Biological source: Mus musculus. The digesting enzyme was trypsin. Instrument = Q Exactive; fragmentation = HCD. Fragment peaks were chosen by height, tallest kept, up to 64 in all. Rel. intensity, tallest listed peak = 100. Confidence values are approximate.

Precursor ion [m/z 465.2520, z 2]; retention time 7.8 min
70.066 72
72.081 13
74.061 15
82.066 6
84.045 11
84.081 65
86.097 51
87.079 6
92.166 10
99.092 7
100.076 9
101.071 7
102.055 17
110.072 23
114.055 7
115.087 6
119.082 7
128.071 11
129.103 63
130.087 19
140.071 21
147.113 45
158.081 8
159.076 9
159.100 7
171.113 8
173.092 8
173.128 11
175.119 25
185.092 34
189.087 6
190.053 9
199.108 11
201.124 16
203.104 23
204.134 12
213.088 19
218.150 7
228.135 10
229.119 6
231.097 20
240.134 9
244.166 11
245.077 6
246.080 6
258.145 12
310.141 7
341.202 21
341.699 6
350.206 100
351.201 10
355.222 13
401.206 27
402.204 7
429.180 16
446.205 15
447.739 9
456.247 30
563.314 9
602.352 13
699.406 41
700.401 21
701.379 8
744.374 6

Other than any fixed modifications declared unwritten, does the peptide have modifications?
No.

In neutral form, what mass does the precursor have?
The neutral mass is 928.489 Da, from (m/z − 1.00728) × 2.

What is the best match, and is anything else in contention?
ETPTEKPK - very high, 98%

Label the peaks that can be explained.
immonium P = 70.066; immonium T = 74.061; immonium E-H2O = 84.045; immonium K-NH3 = 84.081; a1 = 102.055; y1-H2O = 129.103; y1-NH3 = 130.087; y1 = 147.113; a2 = 203.104; b2-H2O = 213.088; b2 = 231.097; y2 = 244.166; b3-H2O = 310.141; y6-H2O²⁺ = 341.202; y6²⁺ = 350.206; precursor-H2O²⁺ = 456.247; y5 = 602.352; y6 = 699.406